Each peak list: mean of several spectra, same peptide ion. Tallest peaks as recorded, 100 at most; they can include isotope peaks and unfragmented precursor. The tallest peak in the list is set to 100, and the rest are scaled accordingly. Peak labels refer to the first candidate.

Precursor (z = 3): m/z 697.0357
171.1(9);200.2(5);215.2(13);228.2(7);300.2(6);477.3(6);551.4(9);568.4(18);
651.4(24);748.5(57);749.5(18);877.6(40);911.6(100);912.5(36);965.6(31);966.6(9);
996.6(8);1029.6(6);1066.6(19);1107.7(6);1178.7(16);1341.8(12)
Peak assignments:
ion	m/z
y6	748.5
y7 +E	877.6
y10 +LTS	1178.7
b2 +RA	228.2
b5 +PDQ	568.4
b8 +TLE	911.6
b12	1341.8
b5-NH3	551.4
b6-H2O	651.4
b10-H2O	1107.7
a2	200.2
a9	996.6
y6 13C	749.5
b8 13C	912.5
ID: RAPDQTLELTSEVVDFLR (90%)
PTMs: none | Calculated mass: 2088.0851 Da

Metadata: Sampled organism(s): Zea mays. Peptide fragmentation: HCD. MS2 resolution: low (0.5 m/z tolerance).